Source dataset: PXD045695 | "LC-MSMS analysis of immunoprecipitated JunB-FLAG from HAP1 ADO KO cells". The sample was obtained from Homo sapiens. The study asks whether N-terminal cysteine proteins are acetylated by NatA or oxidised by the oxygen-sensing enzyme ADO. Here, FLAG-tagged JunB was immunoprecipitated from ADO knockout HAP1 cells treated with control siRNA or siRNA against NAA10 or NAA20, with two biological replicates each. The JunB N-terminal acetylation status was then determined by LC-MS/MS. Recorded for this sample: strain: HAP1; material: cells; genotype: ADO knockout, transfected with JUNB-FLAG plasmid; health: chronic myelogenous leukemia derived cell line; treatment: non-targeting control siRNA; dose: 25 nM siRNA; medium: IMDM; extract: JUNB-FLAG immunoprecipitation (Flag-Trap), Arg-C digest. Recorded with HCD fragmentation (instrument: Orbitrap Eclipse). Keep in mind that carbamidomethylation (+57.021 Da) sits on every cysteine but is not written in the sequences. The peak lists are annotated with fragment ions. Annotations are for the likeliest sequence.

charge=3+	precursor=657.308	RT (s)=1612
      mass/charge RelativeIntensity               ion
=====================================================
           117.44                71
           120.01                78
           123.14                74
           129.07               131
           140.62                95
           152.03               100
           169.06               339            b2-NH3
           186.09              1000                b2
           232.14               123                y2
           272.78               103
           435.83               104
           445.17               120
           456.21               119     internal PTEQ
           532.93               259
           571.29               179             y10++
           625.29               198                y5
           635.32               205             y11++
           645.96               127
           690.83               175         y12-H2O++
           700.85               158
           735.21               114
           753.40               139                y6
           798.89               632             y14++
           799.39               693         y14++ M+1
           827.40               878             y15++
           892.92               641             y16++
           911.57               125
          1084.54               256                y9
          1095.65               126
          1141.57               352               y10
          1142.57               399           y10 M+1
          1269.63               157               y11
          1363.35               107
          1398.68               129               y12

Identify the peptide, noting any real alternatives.
GQMGPTEQGPYAKTYEGR
Est. probability: 0.99

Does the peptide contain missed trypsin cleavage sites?
After K13; 1 in total.

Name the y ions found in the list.
y2, y5, y6, y9, y10, y11, y12, y14, y15 and y16.